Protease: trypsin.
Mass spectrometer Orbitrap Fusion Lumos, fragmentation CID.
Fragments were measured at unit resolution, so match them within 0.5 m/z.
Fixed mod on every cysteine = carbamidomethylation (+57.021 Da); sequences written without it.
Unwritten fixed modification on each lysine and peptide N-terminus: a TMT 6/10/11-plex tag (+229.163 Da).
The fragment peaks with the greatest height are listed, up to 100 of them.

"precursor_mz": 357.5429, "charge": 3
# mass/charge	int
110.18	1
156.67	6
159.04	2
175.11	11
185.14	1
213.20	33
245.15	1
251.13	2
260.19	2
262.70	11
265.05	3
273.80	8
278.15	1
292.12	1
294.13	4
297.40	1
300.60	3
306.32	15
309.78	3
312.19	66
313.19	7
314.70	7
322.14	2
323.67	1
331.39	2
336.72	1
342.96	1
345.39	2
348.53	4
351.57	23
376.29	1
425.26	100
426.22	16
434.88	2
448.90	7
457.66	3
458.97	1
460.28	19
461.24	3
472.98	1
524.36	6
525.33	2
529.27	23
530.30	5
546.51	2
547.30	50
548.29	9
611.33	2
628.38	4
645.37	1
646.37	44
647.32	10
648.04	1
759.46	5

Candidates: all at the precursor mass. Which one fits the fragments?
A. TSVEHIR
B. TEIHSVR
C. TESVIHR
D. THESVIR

Choice C (TESVIHR). Matched b and y ions per candidate: 7 for A, 7 for B, 15 for C and 4 for D.

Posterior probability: 99%
Peak annotations: 156.67 y2++, 175.11 y1, 213.20 y3++, 262.70 y4++, 294.13 y2-H2O, 306.32 y5++, 312.19 y2, 314.70 b4-H2O++, 351.57 prec-H2O+++, 425.26 y3, 426.22 y3 isotope, 448.90 b6++, 460.28 b2, 461.24 b2 isotope, 524.36 y4, 525.33 y4 isotope, 529.27 b3-H2O, 530.30 b3-H2O isotope, 547.30 b3, 548.29 b3 isotope, 611.33 y5, 628.38 b4-H2O, 646.37 b4, 647.32 b4 isotope, 759.46 b5